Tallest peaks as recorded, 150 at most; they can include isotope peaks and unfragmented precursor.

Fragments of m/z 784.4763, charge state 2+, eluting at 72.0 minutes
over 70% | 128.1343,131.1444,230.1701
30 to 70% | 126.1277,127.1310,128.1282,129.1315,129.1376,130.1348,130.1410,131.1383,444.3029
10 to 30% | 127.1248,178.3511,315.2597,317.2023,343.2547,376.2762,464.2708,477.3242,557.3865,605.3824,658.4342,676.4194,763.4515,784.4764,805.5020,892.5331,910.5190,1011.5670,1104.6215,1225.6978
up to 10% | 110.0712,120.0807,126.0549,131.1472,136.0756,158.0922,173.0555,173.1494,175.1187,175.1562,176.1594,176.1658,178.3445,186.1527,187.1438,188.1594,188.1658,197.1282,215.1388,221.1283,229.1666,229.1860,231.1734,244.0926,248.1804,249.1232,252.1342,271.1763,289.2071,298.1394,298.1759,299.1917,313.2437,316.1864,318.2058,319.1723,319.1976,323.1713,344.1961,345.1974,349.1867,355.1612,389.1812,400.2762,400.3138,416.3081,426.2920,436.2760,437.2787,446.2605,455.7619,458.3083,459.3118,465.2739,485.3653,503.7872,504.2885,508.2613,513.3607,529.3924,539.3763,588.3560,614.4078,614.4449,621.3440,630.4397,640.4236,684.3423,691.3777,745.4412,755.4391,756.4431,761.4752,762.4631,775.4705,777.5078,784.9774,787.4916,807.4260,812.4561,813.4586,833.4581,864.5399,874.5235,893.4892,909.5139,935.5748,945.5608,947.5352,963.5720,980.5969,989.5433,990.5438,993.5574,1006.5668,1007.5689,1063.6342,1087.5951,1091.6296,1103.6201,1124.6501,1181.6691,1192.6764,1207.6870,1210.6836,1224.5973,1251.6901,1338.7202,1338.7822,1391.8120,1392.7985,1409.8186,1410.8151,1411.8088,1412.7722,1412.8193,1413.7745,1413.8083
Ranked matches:
  (+229.16)-LTLTFSAQTK(+229.16) (confidence 99%)
Calculated monoisotopic mass: 1566.9387 Da
Mass error: -0.4 ppm
Intensity explained: 77%
Backbone bonds with an ion: 9 of 9
Protein's organism: Homo sapiens
Observed mass: 1566.938 Da
Residues whose order the peaks leave open: none
Ions assigned: immonium F at 120.0807 | tag reporter at 126.1277 | tag reporter at 127.1248 | tag reporter at 127.1310 | tag reporter at 128.1282 | tag reporter at 128.1343 | tag reporter at 129.1315 | tag reporter at 129.1376 | tag reporter at 130.1348 | tag reporter at 130.1410 | tag reporter at 131.1383 | tag reporter at 131.1444 | tag reporter at 131.1472 | internal TL-28 at 187.1438 | internal TL-18 at 197.1282 | internal TL at 215.1388 | internal TF-28 at 221.1283 | tag ion at 230.1701 | tag ion M+1 at 231.1734 | internal TF at 249.1232 | internal TLT-18 at 298.1759 | a1 at 315.2597 | internal TLT at 316.1864 | b1 at 343.2547 | y1 at 376.2762 | a2 at 416.3081 | b2-18 at 426.2920 | b2 at 444.3029 | y6^2+ at 455.7619 | y2-18 at 459.3118 | y2 at 477.3242 | a3 at 529.3924 | b3-18 at 539.3763 | b3 at 557.3865 | y3-17 at 588.3560 | y3 at 605.3824 | a4 at 630.4397 | b4-18 at 640.4236 | b4 at 658.4342 | y4 at 676.4194 | y5-18 at 745.4412 | y5 at 763.4515 | parent-18^2+ at 775.4705 | a5 at 777.5078 | parent^2+ at 784.4764 | parent^2+ M+1 at 784.9774 | b5-18 at 787.4916 | b5 at 805.5020 | a6 at 864.5399 | b6-18 at 874.5235 | b6 at 892.5331 | y6-17 at 893.4892 | y6 at 910.5190 | a7 at 935.5748 | b7-18 at 945.5608 | b7 at 963.5720 | y7-18 at 993.5574 | y7 at 1011.5670 | a8 at 1063.6342 | b8 at 1091.6296 | y8 at 1124.6501 | b9 at 1192.6764 | y9-18 at 1207.6870 | y9 at 1225.6978
Likely also present: (+229.16)-SFPPPGPAEGLLR/2 at m/z 783.94, with y1 at 175.1187 | y4 at 458.3083 | b2 at 464.2708 | y7 at 755.4391 | b6 at 812.4561 | y9 at 909.5139 | y10 at 1006.5668 | y11 at 1103.6201

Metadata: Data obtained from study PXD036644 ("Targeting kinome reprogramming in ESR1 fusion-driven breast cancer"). Organisms in this study: Homo sapiens and Mus musculus. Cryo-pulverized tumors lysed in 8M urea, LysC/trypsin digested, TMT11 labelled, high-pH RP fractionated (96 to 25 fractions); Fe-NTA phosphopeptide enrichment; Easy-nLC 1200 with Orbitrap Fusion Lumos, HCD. Digestion: trypsin. MS/MS fragmentation: HCD.